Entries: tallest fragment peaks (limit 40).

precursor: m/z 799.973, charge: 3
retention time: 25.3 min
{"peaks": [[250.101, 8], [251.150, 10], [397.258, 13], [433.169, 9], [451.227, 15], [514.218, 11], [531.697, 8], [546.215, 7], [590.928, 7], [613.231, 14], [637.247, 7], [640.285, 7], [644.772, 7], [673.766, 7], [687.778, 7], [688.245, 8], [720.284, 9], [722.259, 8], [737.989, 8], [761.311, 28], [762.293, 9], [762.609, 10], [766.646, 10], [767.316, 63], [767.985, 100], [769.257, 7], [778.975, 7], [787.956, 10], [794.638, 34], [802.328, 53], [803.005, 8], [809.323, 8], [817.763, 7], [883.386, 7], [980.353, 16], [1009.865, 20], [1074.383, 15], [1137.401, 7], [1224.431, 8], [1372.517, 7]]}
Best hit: LHEAGGEDFAM[Oxidation]DEDGDES[Phospho]IHK
Confidence: fairly high
Molecular formula: C95H141N26O43PS
Monoisotopic mass: 2396.9104 Da
Matched intensity: 33%
Cleavages seen: 9 of 20
Protein's organism: Homo sapiens
Precursor neutral mass: 2396.897 Da
Peptide ends: one end was not made by the enzyme
Stretches of unproven order: L1-H2, G5-D8, F9-A10, D12-E13, G15-S18, I19-K21
Fragment matches:
precursor-H3PO4+++ 767.32
y18++ 1009.87
y8 980.35
y19++ 1074.38
b4 451.23
y3 397.26
b10++ 514.22
b2 251.15
y7++ 433.17
y10 1224.43
b8 809.32
y11-H3PO4++ 637.25
y9-H2O++ 546.22

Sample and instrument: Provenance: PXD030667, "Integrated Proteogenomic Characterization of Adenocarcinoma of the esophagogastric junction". The sample under study is from Homo sapiens. Proteogenomic study of adenocarcinoma of the esophagogastric junction (AEG), profiling the proteome and phosphoproteome of tumor tissues and paired normal adjacent tissues from 103 untreated patients. Tumor versus normal differences and proteomic subtypes of tumors were examined. Protease: trypsin. Instrument | autoflex.